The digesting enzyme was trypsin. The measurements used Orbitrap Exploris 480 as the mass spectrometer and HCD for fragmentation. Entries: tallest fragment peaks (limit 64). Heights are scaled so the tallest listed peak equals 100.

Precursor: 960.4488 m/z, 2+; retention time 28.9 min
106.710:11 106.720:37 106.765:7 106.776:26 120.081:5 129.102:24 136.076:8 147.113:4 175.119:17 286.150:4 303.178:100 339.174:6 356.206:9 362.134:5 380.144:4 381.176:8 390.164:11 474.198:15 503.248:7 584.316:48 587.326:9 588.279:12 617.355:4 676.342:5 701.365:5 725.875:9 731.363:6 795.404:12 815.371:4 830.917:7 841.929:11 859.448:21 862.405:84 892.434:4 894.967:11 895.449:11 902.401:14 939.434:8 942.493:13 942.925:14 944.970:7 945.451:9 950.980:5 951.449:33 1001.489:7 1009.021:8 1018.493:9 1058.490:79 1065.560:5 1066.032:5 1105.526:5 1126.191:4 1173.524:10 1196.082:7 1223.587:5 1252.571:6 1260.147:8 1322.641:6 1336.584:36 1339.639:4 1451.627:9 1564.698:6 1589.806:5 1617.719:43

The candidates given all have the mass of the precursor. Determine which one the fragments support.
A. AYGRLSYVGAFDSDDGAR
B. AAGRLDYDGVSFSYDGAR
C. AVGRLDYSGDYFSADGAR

AAGRLDYDGVSFSYDGAR, labeled B.

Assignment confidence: 0.99
Labelled peaks: immonium F 120.081, immonium Y 136.076, y_1 175.119, y_3-NH3 286.150, y_3 303.178, b_4-NH3 339.174, b_4 356.206, b_6 584.316, y_7 815.371, b_8 862.405, y_8 902.401, prec-H2O 2+ 951.449, b_10 1018.493, y_10 1058.490, b_11 1105.526, y_11 1173.524, y_12 1336.584, b_13 1339.639, y_13 1451.627, y_14 1564.698, b_15 1617.719